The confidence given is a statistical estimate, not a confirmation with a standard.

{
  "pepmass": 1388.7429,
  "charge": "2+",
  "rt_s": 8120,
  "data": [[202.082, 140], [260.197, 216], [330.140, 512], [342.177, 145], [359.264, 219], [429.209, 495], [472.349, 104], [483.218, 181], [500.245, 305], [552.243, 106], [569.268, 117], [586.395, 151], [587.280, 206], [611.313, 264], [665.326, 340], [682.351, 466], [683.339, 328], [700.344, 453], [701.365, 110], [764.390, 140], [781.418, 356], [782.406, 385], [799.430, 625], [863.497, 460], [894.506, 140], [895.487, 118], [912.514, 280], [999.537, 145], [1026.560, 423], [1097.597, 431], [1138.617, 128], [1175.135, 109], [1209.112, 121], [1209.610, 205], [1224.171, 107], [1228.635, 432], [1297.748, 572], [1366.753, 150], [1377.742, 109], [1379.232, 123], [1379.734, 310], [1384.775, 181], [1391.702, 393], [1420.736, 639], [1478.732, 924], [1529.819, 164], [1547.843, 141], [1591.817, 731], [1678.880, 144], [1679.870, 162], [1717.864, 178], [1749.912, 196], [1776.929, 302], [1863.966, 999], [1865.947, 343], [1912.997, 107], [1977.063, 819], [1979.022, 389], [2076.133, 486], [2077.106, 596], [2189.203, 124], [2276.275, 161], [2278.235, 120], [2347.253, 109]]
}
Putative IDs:
- SNQVASLVISK(+58.01)LSYMAYYNNLVLK (medium, 75%)
- none of these (very low, 25%)
Precursor neutral mass: 2775.471 Da
Matched peaks: y2 at 260.20 | y3 at 359.26 | y4 at 472.35 | y5 at 586.40 | y7 at 863.50 | y8 at 1026.56 | y9 at 1097.60 | y10 at 1228.64 | y11 at 1391.70 | y12 at 1478.73 | y13 at 1591.82 | y17 at 2077.11 | y21^2 at 1224.17 | b2 at 202.08 | b3 at 330.14 | b4 at 429.21 | b5 at 500.25 | b6 at 587.28 | b8 at 799.43 | b9 at 912.51 | b10 at 999.54 | b15 at 1679.87 | b21^2 at 1209.61 | b5-17 at 483.22 | b6-18 at 569.27 | b7-18 at 682.35 | b7-17 at 683.34 | b8-18 at 781.42 | b8-17 at 782.41 | b9-18 at 894.51 | b9-17 at 895.49 | parent-18^2 at 1379.73 | internal-NQV at 342.18

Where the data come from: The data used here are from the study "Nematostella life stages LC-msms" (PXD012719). The sample derives from Nematostella vectensis. Protease used: trypsin. The peptide ions were fragmented by HCD; the mass spectrometer was Q Exactive.